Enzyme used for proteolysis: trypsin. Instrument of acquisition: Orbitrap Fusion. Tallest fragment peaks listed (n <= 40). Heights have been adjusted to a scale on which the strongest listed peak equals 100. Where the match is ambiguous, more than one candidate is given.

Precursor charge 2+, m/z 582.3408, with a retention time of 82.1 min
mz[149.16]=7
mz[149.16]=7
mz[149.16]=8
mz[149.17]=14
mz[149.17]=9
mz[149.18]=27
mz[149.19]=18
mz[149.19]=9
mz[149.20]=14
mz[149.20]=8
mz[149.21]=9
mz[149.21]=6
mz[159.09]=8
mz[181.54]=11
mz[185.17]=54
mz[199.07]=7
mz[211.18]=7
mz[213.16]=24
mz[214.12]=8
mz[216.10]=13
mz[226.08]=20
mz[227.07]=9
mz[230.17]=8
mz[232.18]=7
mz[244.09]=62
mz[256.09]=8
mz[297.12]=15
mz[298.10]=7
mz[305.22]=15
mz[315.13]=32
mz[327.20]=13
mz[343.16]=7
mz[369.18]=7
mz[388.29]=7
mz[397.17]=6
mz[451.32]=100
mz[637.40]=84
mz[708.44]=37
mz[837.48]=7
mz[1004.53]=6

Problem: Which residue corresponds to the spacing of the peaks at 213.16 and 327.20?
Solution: The observed gap, 114.04, agrees with the residue mass of asparagine (N), 114.04.

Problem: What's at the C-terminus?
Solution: K, that is, lysine.

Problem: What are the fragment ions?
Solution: imm(W) 159.09, a2 185.17, b2 213.16, internal-VN 214.12, internal-NE-CO 216.10, internal-NE-H2O 226.08, internal-NE 244.09, internal-NEA-H2O 297.12, cleaved tag 305.22, internal-NEA 315.13, b3 327.20, internal-VNE 343.16, y1 451.32, y2 637.40, y3 708.44, y4 837.48

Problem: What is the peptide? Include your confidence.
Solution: LVNEAWK[TMTpro]
Estimated confidence: secure, 98%

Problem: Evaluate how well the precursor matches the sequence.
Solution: The calculated m/z equals 582.3408; accordingly, the error equals 0.0 ppm.

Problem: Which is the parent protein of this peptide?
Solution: Transcription factor A, mitochondrial (Tfam, P40630), residues 183 to 189.

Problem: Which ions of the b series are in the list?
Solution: b2 and b3.

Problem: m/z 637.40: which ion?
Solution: For m/z 637.40, the assignment is y2: the last 2 residues (WK), charge 1+.